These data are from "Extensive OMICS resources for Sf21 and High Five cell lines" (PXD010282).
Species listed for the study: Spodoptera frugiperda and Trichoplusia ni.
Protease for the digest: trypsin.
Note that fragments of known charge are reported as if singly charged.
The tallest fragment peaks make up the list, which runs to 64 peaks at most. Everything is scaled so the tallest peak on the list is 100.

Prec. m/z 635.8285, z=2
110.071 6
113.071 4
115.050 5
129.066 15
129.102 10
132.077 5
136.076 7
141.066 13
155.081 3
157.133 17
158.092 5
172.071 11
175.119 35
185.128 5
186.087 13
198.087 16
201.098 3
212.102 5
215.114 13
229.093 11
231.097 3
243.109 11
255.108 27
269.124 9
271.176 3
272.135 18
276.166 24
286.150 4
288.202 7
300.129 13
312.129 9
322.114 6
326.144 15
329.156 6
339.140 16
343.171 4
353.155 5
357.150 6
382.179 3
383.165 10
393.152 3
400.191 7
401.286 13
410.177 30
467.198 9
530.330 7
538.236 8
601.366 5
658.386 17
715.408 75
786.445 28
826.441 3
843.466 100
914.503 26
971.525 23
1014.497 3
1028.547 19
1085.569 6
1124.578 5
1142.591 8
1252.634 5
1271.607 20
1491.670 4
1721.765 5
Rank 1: GAGGGGAGAGGAELLR
Confidence in the match: 99%
Close rivals: -
Error: -0.1 ppm
Explained intensity: 68%
Protein match: SFRICE_000112 (SFRICE_000112, A0A2H1VZ07)
Location: 1099-1114
Precursor neutral mass: 1269.642 Da
Labelled peaks: {"y9": 843.466, "y7": 715.408, "y1": 175.119, "b7-18": 410.177, "y8": 786.445, "y10": 914.503, "y11": 971.525, "y12": 1028.547, "a5": 272.135, "y6": 658.386, "b6-18": 339.140, "b2": 129.066, "b5": 300.129, "b3": 186.087, "a4": 215.114, "y3": 401.286, "int. GGG": 172.071, "int. GGGG": 229.093, "b4": 243.109, "b8-18": 467.198, "y14": 1142.591, "b9-18": 538.236, "y2": 288.202, "y4": 530.330, "a6": 329.156, "b6": 357.150, "y13": 1085.569, "y5": 601.366, "a3": 158.092, "int. GG": 115.050, "y14-18": 1124.578, "y9-17": 826.441, "y2-17": 271.176}